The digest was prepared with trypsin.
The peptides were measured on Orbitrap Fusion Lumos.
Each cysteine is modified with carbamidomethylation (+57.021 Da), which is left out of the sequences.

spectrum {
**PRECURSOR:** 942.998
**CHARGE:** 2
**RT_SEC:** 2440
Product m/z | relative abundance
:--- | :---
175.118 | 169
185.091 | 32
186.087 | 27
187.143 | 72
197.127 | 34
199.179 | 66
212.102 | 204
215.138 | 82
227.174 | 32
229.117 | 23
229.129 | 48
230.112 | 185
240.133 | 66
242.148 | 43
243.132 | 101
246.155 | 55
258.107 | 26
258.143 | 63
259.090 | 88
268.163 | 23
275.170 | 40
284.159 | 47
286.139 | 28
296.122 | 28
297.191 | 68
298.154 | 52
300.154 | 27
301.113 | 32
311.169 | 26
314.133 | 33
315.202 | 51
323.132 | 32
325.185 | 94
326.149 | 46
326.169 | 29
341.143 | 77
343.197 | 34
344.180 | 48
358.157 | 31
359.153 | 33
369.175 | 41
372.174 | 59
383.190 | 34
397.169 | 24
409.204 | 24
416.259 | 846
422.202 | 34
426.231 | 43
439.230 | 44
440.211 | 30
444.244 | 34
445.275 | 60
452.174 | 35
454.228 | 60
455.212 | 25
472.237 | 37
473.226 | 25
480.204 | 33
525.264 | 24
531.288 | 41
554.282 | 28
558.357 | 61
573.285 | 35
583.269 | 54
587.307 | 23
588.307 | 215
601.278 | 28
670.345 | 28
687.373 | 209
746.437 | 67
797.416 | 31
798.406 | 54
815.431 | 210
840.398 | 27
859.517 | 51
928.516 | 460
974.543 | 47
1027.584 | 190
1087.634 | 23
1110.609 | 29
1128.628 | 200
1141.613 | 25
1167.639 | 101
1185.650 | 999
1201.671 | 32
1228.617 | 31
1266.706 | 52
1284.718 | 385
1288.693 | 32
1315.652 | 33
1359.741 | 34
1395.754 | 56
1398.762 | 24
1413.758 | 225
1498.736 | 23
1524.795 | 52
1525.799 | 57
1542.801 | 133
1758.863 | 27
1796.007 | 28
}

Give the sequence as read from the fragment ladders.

Precursor m/z 942.998, charge 2+, neutral mass 1883.981 Da.

Take water plus a proton (19.018) as the start and read the y series from the C-terminus:
y1 175.118: +156.100 = R
y2 246.155: +71.037 = A
y4 416.259: +170.104 = a gap consistent with A + V, or G + L/I
y5 531.288: +115.029 = D
y6 588.307: +57.019 = G
y7 687.373: +99.066 = V
y8 815.431: +128.058 = Q
y9 928.516: +113.085 = L/I
y10 1027.584: +99.068 = V
y11 1128.628: +101.044 = T
y12 1185.650: +57.022 = G
y13 1284.718: +99.068 = V
y14 1413.758: +129.040 = E
y15 1542.801: +129.043 = E
Beyond the last y ion, up to the whole peptide (MH+): 342.19 = a gap consistent with R + W

b ladder, starting at 1.007 for a proton, read from the N-terminus:
b ion 230.112: +229.105 = a gap consistent with Q + T
b ion 343.197: +113.085 = L/I
b ion 472.237: +129.040 = E
b ion 601.278: +129.041 = E

Partial sequence: <gap 229.105>LEEVGTVLQVGD<gap 170.104>AR. L stands for leucine or isoleucine, which have the same mass.

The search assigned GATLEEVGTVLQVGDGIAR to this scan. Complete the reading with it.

229.105 = GAT (calculated 229.106)
170.104 = GI (calculated 170.106)
Peptide mass: 1883.995 Da (calculated).

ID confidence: 99%
Ion assignments:
ion	m/z
y(1)	175.118
int(TL-28)	187.143
int(TL-18)	197.127
b(3)-18	212.102
int(TL)	215.138
int(EV)	229.117
y(2)-17	229.129
b(3)	230.112
int(VGT-18)	240.133
int(LQ)	242.148
int(LE)	243.132
y(2)	246.155
int(VGT)	258.143
int(EE)	259.090
int(EVG)	286.139
a(4)	315.202
b(4)-18	325.185
int(TLE-18)	326.169
b(4)	343.197
int(TLE)	344.180
int(EEV)	358.157
int(LEE)	372.174
y(4)	416.259
a(5)	444.244
b(5)-18	454.228
b(5)	472.237
y(5)	531.288
a(6)	573.285
b(6)-18	583.269
y(6)	588.307
b(6)	601.278
y(7)-17	670.345
y(7)	687.373
y(8)-18	797.416
y(8)-17	798.406
y(8)	815.431
b(9)-18	840.398
y(9)	928.516
y(10)	1027.584
y(11)-18	1110.609
y(11)	1128.628
y(12)-18	1167.639
y(12)	1185.650
y(13)-18	1266.706
y(13)	1284.718
y(14)-18	1395.754
y(14)	1413.758
y(15)-18	1524.795
y(15)-18 isotope	1525.799
y(15)	1542.801